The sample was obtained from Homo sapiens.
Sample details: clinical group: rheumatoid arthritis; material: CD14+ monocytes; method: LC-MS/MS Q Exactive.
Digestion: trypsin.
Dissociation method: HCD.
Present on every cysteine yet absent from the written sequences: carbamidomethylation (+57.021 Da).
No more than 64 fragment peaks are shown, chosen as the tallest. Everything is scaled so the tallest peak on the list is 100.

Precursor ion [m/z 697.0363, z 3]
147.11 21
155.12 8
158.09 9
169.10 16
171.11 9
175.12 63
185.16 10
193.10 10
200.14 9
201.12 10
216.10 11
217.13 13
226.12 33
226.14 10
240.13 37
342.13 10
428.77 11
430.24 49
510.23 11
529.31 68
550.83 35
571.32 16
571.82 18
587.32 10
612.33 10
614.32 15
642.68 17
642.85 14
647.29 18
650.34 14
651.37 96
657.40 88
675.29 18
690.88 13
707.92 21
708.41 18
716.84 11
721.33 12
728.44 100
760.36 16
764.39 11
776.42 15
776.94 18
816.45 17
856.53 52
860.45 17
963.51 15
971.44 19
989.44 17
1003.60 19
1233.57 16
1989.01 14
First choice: YGGPYHIGGSPFKAKVTGPR (prob. 99%)
PTMs: none
Theoretical neutral mass: 2088.0905 Da
Mass error: -1.6 ppm
Protein match: Filamin-A (FLNA, P21333)
Observed mass: 2088.087 Da
Stretches of unproven order: G2-H6, G8-S10, T17-P19
Peak identities:
  728.44 y7
  651.37 y13^2+
  657.40 y6
  529.31 y5
  175.12 y1
  856.53 y8
  430.24 y4
  550.83 y10^2+
  707.92 y14^2+
  971.44 b10-18
  1003.60 y9
  675.29 b6
  647.29 a6
  989.44 b10
  642.68 y19^3+
  1233.57 b12
  963.51 y19^2+
  642.85 y13-17^2+
  716.84 b14^2+
  428.77 y8^2+
  193.10 a2
  201.12 int(VT)
  200.14 int(KA)
  158.09 y1-17
  171.11 int(IG)